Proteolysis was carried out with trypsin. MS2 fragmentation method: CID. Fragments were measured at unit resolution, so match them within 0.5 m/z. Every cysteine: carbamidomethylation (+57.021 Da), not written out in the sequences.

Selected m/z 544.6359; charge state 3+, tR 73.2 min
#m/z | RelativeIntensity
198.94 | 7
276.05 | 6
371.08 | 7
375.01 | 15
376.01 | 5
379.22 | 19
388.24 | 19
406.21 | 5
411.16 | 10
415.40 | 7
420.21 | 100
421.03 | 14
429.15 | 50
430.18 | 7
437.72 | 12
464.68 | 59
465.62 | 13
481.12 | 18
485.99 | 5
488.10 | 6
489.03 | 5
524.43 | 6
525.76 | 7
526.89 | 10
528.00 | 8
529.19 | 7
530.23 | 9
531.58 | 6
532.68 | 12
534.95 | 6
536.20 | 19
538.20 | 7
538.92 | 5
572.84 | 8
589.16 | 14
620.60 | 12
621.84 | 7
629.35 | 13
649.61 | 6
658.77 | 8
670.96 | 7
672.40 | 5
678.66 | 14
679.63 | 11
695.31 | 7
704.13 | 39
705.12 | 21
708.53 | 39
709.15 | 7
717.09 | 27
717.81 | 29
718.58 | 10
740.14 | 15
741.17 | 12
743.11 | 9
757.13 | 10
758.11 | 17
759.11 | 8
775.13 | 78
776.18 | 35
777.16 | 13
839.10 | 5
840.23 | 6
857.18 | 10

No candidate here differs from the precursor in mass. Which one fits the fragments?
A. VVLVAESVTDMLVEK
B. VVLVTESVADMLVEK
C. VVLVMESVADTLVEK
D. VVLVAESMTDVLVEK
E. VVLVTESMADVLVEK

C

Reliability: almost certain, 99%
Labelled peaks: 420.21 (b8-H2O^2+), 775.13 (y7), 464.68 (b9^2+), 429.15 (b8^2+), 704.13 (y6), 776.18 (y7 M+1), 717.09 (y13^2+), 705.12 (y6 M+1), 388.24 (y7^2+), 481.12 (y9^2+), 375.01 (y3), 589.16 (y5), 678.66 (b13^2+), 629.35 (b12^2+), 437.72 (y8^2+), 411.16 (b4), 857.18 (b8), 743.11 (b14^2+), 572.84 (b11^2+), 198.94 (b2), 276.05 (y2), 488.10 (y4), 376.01 (y3 M+1)